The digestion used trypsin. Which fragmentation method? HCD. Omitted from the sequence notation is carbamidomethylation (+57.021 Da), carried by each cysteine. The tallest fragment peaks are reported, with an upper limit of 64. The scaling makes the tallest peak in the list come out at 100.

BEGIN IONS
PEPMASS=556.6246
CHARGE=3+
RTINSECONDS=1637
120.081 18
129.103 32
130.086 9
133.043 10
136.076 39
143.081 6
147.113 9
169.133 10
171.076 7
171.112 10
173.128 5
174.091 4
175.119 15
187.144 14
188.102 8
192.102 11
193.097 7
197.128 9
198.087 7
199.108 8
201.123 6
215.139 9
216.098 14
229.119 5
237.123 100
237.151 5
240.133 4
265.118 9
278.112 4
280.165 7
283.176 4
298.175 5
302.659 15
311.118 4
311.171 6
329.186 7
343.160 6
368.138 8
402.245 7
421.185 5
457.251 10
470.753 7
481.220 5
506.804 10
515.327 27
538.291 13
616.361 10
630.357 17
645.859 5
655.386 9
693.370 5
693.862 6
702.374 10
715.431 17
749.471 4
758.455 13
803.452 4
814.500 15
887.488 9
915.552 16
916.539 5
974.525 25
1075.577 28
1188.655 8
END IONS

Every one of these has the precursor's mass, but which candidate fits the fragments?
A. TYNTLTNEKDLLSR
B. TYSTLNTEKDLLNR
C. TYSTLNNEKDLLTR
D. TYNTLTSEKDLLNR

TYNTLTSEKDLLNR, option D.

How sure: 99%
Interpreted peaks: 175.12 = y(1), 402.25 = y(3), 515.33 = y(4), 630.36 = y(5), 758.46 = y(6), 887.49 = y(7), 974.53 = y(8), 1075.58 = y(9), 538.29 = y(9)^2, 1188.66 = y(10), 702.37 = y(12)^2, 265.12 = b(2), 693.37 = y(12)-H2O^2, 693.86 = y(12)-NH3^2, 237.12 = a(2), 187.14 = TL-CO internal, 188.10 = NT-CO internal, 197.13 = TL-H2O internal, 198.09 = NT-H2O internal, 201.12 = DL-CO internal, 215.14 = TL internal, 216.10 = NT internal, 229.12 = DL internal, 278.11 = YN internal, 136.08 = immonium Y